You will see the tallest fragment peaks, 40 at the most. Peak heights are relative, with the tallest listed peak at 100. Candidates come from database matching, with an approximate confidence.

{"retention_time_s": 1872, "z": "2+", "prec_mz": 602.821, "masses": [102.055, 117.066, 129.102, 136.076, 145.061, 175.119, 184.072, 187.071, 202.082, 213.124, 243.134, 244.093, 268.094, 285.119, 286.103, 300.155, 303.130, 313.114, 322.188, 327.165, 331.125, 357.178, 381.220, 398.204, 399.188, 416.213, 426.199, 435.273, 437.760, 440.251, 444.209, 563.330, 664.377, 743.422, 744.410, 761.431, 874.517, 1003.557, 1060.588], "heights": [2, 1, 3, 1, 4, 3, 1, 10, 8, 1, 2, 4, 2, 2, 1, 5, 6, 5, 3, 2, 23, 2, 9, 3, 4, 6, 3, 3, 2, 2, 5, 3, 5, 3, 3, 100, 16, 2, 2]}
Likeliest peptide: SGGELPTQLFR
Assignment confidence: 99%
Competing matches: none
Modifications: none | Elemental formula: C53H85N15O17 | Calculated mass: 1203.6248 Da
Assigned peaks: y6 = 761.431, b4 = 331.125, y7 = 874.517, int(GE) = 187.071, y6 2+ = 381.220, b3 = 202.082, a5 = 416.213, a4 = 303.130, y5 = 664.377, b5 = 444.209, int(GEL) = 300.155, b4-H2O = 313.114, int(GGE) = 244.093, b2 = 145.061, y6-NH3 = 744.410, y1 = 175.119, b5-H2O = 426.199, y4 = 563.330, y6-H2O = 743.422, y2 = 322.188, y3 = 435.273, y9 = 1060.588, int(EL) = 243.134, y7 2+ = 437.760, int(GGEL) = 357.178, y8 = 1003.557, int(PTQ) = 327.165, int(LPTQ) = 440.251, immonium E = 102.055, b3-H2O = 184.072, a2 = 117.066

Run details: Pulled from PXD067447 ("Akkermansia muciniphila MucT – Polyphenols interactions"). The sample material stems from Akkermansia muciniphila ATCC BAA-835. Conditions of this sample: strain: MucT (ATCC BAA-835); material: cells; medium: basal medium; treatment: vehicle control; time: 12 h. The proteins were cleaved with trypsin. Fragmentation was carried out by HCD, with Orbitrap Exploris 480 as the instrument.